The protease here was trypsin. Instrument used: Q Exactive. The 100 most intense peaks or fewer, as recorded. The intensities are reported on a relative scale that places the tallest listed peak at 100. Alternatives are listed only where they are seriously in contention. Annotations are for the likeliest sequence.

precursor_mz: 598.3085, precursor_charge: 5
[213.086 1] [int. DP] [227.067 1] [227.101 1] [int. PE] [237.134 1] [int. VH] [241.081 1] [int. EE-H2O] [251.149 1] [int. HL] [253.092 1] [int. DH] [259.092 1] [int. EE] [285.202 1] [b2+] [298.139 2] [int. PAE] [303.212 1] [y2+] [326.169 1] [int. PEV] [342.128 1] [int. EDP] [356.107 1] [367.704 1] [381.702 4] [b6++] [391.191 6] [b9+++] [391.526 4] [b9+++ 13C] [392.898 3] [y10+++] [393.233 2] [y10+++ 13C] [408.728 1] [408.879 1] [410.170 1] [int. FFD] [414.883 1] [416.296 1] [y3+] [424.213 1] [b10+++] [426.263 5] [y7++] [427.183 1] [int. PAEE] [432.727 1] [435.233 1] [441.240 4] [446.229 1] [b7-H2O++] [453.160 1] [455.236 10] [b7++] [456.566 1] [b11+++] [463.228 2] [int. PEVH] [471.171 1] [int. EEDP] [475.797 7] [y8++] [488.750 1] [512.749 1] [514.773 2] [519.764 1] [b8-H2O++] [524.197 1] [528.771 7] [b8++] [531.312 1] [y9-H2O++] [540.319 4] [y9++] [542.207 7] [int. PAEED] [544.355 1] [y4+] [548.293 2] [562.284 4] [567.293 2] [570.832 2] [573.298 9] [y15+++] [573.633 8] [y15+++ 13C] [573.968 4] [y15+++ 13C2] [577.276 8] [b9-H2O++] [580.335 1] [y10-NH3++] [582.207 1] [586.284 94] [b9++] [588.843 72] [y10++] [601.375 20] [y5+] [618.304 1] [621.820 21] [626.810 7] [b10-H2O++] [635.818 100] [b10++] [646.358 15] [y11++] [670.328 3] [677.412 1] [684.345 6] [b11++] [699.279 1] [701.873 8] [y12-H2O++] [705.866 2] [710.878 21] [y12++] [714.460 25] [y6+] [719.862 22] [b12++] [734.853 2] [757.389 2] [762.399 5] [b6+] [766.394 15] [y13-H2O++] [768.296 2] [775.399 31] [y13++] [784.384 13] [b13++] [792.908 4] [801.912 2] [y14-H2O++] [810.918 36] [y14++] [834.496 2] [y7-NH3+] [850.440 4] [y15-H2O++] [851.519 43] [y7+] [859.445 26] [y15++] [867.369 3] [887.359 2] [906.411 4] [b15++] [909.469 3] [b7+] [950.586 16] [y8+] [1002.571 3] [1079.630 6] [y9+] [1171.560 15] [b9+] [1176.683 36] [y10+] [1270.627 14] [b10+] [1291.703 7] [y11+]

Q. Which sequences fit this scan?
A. {"RKPQDHFFDVPAEEDPEVHLGQLKR": "99%"}

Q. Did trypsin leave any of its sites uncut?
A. 2 in total, after R1 and K24.

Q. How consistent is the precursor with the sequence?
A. Calculated m/z: 598.3083; error: +0.4 ppm.